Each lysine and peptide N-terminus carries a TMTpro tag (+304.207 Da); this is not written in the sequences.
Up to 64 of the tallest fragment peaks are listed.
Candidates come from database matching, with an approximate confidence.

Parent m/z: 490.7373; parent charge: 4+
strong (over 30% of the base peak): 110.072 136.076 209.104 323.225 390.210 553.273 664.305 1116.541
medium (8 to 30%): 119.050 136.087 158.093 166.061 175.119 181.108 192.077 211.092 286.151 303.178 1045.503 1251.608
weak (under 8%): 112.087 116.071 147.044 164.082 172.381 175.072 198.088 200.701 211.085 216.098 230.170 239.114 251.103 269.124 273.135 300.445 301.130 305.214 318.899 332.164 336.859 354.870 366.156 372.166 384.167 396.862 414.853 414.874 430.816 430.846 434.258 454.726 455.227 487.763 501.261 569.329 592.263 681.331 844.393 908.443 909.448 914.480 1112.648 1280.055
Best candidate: AHYTHSDYQYSQR, 99%
PTMs: only the fixed ones
Calculated monoisotopic mass: 1958.9196 Da
Matched intensity: 55%
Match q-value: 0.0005
Taxon: Homo sapiens
Precursor neutral mass: 1958.920 Da
Stretches of unproven order: A1-T4
What each peak is: imm. Y = 136.08, imm. H = 110.07, y3 = 390.21, y4 = 553.27, b7 = 1116.54, y5-NH3 = 664.31, y1 = 175.12, y2 = 303.18, y1-NH3 = 158.09, y2-NH3 = 286.15, internal SQ = 216.10, b5 = 914.48, imm. R-NH3 = 112.09, whole tag = 305.21, y5 = 681.33, y5-H2O^2+ = 332.16, internal HY = 301.13, b6^2+ = 501.26, internal HY-CO = 273.14, y6 = 844.39, y9^2+ = 592.26, internal YS = 251.10, internal TH = 239.11, internal SQ-H2O = 198.09

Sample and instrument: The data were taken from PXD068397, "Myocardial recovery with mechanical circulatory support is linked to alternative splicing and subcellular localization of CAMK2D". Sample origin: Homo sapiens. Peptides were produced with trypsin as the protease. For these measurements the instrument was Q Exactive HF-X. Fragment peaks have been charge-reduced to 1+ wherever their charge could be determined.